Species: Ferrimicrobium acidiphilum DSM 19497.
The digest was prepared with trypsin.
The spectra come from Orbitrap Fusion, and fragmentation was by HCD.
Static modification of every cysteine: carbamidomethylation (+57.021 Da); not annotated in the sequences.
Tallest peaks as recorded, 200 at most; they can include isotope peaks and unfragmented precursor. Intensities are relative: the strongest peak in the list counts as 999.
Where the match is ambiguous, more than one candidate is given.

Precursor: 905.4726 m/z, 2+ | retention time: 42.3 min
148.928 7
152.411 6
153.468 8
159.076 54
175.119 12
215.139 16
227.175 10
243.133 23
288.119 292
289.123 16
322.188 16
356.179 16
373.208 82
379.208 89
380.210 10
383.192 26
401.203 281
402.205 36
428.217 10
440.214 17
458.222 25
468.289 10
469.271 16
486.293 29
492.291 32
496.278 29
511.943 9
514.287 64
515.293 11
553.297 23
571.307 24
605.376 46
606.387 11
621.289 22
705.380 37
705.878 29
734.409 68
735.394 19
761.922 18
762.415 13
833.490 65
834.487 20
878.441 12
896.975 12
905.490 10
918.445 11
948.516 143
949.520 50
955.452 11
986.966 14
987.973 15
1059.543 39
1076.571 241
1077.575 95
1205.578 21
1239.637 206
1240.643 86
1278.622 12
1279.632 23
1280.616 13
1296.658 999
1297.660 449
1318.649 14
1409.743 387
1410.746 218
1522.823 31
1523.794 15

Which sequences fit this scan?
SAEIIGYQDVELLGFR
Conf.: 99%

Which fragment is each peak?
b2 at 159.08, y1 at 175.12, int EI-CO at 215.14, int II at 227.18, int EI at 243.13, b3 at 288.12, b3 M+1 at 289.12, y2 at 322.19, a4 at 373.21, y3 at 379.21, y3 M+1 at 380.21, b4-H2O at 383.19, b4 at 401.20, b4 M+1 at 402.21, a5 at 486.29, y4 at 492.29, b5-H2O at 496.28, b5 at 514.29, b5 M+1 at 515.29, b6-H2O at 553.30, b6 at 571.31, y5 at 605.38, y12^2+ at 705.38, y12^2+ M+1 at 705.88, y13^2+ at 761.92, y7 at 833.49, y7 M+1 at 834.49, y8 at 948.52, y8 M+1 at 949.52, y9-NH3 at 1059.54, y9 at 1076.57, y9 M+1 at 1077.58, b11 at 1205.58, y10 at 1239.64, y10 M+1 at 1240.64, y11-NH3 at 1279.63, y11 at 1296.66, y11 M+1 at 1297.66, b12 at 1318.65, y12 at 1409.74, y12 M+1 at 1410.75, y13 at 1522.82

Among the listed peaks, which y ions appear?
y1, y2, y3, y4, y5, y7, y8, y9, y10, y11, y12 and y13.

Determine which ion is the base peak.
For m/z 1296.658, the assignment is y11: the last 11 residues (GYQDVELLGFR), charge 1+.